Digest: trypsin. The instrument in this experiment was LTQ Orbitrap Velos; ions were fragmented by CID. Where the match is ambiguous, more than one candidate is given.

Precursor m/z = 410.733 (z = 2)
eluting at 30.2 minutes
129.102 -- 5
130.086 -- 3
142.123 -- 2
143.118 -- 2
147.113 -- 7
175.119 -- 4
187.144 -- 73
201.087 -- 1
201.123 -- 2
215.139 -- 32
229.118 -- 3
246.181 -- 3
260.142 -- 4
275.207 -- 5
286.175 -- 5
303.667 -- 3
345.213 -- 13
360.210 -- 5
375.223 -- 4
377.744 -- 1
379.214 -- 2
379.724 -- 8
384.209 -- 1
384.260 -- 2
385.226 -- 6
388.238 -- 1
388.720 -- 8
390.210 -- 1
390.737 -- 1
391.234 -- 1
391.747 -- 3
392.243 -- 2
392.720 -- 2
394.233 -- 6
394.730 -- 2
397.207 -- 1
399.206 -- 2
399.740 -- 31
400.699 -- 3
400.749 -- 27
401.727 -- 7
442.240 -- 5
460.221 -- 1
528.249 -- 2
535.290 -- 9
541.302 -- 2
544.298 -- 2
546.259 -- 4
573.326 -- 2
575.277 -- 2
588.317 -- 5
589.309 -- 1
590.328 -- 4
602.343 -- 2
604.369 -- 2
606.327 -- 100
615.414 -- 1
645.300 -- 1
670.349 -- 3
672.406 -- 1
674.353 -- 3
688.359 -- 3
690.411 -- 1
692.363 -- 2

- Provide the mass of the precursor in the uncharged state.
  In daltons, 819.451, from (m/z − 1.00728) × 2.

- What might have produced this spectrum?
  1) TLAEMKK - 95%

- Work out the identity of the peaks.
  606.327 y5+ | 187.144 a2+ | 215.139 b2+ | 535.290 y4+ | 401.727 precursor-H2O++ | 147.113 y1+ | 286.175 b3+ | 360.210 y6++ | 588.317 y5-H2O+ | 129.102 y1-H2O+ | 275.207 y2+ | 260.142 int(MK) | 546.259 b5+ | 303.667 y5++ | 674.353 b6+ | 130.086 y1-NH3+ | 528.249 b5-H2O+ | 388.238 y3-H2O+ | 201.087 int(AE) | 397.207 b4-H2O+ | 460.221 int(AEMK)

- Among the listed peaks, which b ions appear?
  b2, b3, b5 and b6.

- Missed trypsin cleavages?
  1, C-terminal to K6.

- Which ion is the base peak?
  The ion observed at m/z 606.327 is y5+. It represents the last 5 residues (AEMKK), charge 1+.